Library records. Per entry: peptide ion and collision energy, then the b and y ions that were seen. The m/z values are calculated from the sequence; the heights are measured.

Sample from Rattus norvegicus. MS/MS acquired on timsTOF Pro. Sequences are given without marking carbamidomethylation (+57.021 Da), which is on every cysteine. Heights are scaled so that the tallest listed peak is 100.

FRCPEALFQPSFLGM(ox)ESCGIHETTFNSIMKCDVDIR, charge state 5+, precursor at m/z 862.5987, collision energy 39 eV
511.250 Th / 100 = b8^2
575.291 Th / 73 = y9^2
617.325 Th / 23 = y5
690.303 Th / 48 = b5
761.340 Th / 35 = b6
874.424 Th / 45 = b7
1021.492 Th / 55 = b8
1068.514 Th / 55 = y18^2
1149.551 Th / 27 = b9
1149.575 Th / 17 = y9
1236.608 Th / 54 = y10
1330.085 Th / 45 = y22^2

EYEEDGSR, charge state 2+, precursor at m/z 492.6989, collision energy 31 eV
262.151 Th / 44 = y2
319.172 Th / 79 = y3
422.156 Th / 39 = b3
434.199 Th / 76 = y4
563.242 Th / 100 = y5
692.285 Th / 60 = y6
855.348 Th / 52 = y7

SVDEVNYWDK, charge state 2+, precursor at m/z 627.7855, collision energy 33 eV
262.140 Th / 48 = y2
302.135 Th / 60 = b3
431.177 Th / 26 = b4
448.219 Th / 63 = y3
530.246 Th / 53 = b5
611.282 Th / 88 = y4
725.325 Th / 39 = y5
807.352 Th / 5 = b7
824.394 Th / 29 = y6
953.436 Th / 63 = y7
993.431 Th / 8 = b8
1068.463 Th / 100 = y8
1108.458 Th / 22 = b9

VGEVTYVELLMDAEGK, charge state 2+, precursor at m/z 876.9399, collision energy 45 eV
286.140 Th / 94 = b3
385.208 Th / 79 = b4
404.214 Th / 49 = y4
486.256 Th / 35 = b5
519.241 Th / 30 = y5
649.319 Th / 49 = b6
650.281 Th / 73 = y6
748.388 Th / 33 = b7
763.365 Th / 45 = y7
876.450 Th / 79 = y8
877.430 Th / 45 = b8
990.514 Th / 45 = b9
1005.492 Th / 100 = y9
1103.598 Th / 16 = b10
1104.561 Th / 12 = y10
1267.624 Th / 34 = y11
1368.672 Th / 54 = y12
1467.740 Th / 20 = y13
1653.804 Th / 21 = y15

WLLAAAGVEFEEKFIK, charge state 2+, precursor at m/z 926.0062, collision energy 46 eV
260.197 Th / 71 = y2
300.171 Th / 100 = b2
407.265 Th / 39 = y3
413.255 Th / 56 = b3
484.292 Th / 74 = b4
555.329 Th / 89 = b5
626.366 Th / 39 = b6
683.388 Th / 51 = b7
782.456 Th / 6 = b8
793.445 Th / 35 = y6
911.499 Th / 22 = b9
940.514 Th / 52 = y7
1058.567 Th / 33 = b10
1069.556 Th / 45 = y8
1168.625 Th / 59 = y9
1187.609 Th / 49 = b11
1225.646 Th / 37 = y10
1296.683 Th / 48 = y11
1316.652 Th / 20 = b12
1367.721 Th / 27 = y12
1438.758 Th / 15 = y13
1551.842 Th / 52 = y14
1591.816 Th / 32 = b14

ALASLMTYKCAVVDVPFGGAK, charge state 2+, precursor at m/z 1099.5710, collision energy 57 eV
332.193 Th / 44 = y4
576.314 Th / 7 = y6
675.382 Th / 50 = y7
688.370 Th / 40 = b7
790.409 Th / 51 = y8
851.433 Th / 19 = b8
889.478 Th / 27 = y9
988.546 Th / 66 = y10
1059.583 Th / 63 = y11
1219.614 Th / 8 = y12
1309.664 Th / 100 = b12
1347.709 Th / 7 = y13
1611.820 Th / 9 = y15

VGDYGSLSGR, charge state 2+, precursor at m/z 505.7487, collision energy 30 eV
272.124 Th / 86 = b3
319.172 Th / 47 = y3
432.257 Th / 55 = y4
519.289 Th / 45 = y5
576.310 Th / 79 = y6
739.373 Th / 100 = y7
854.400 Th / 66 = y8
911.422 Th / 96 = y9

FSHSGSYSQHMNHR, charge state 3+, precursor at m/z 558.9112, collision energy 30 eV
347.664 Th / 100 = y5^2
372.167 Th / 34 = b3
426.221 Th / 35 = y3
557.261 Th / 49 = y4
608.767 Th / 59 = y10^2
652.283 Th / 59 = y11^2
694.320 Th / 73 = y5
853.348 Th / 44 = b8
909.411 Th / 14 = y7

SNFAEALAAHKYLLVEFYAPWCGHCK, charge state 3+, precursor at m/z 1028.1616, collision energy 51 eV
202.082 Th / 28 = b2
307.143 Th / 51 = y2
331.131 Th / 100 = y5^2
349.151 Th / 5 = b3
420.188 Th / 49 = b4
444.202 Th / 40 = y3
501.224 Th / 42 = y4
549.230 Th / 32 = b5
620.267 Th / 80 = b6
661.254 Th / 91 = y5
663.281 Th / 12 = y10^2
708.867 Th / 42 = b13^2
727.803 Th / 45 = y11^2
733.352 Th / 41 = b7
804.389 Th / 47 = b8
847.334 Th / 31 = y6
875.426 Th / 47 = b9
1012.485 Th / 5 = b10
1140.048 Th / 33 = y18^2
1175.567 Th / 38 = y19^2
1232.109 Th / 35 = y20^2
1267.627 Th / 31 = y21^2
1332.149 Th / 24 = y22^2
1367.667 Th / 35 = y23^2
1388.671 Th / 13 = b24^2
1441.201 Th / 22 = y24^2